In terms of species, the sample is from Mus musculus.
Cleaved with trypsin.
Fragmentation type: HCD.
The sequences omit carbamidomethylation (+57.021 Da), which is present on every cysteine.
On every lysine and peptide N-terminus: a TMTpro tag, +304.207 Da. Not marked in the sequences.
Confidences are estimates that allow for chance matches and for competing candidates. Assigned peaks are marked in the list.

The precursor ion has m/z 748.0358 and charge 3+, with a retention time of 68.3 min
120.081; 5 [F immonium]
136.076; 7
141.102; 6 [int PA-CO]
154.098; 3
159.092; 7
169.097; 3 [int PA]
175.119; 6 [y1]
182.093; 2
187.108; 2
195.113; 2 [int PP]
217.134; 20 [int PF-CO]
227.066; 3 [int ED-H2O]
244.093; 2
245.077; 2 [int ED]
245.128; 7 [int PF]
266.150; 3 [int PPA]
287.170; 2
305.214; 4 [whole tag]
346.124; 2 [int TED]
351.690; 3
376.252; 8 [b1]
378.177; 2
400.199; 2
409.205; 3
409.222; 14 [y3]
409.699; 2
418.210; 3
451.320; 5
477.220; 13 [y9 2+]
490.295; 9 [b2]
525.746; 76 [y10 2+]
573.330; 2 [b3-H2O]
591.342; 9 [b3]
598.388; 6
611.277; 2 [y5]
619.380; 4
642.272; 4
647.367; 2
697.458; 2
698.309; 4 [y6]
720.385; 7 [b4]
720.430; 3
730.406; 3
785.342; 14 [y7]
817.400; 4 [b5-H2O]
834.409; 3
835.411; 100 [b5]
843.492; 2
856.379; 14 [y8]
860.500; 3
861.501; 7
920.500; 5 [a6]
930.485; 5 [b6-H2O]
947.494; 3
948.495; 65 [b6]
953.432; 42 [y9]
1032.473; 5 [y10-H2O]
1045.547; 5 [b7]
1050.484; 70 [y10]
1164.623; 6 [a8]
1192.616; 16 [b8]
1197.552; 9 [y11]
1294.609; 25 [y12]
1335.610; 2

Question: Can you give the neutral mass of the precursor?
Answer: The calculation (m/z − 1.00728) × 3 returns 2241.086 Da.

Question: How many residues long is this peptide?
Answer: Number of residues: 18.

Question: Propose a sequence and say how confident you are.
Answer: ANTEDLPFPPASSSDSFR
Est. probability: 99%
Next best: nothing close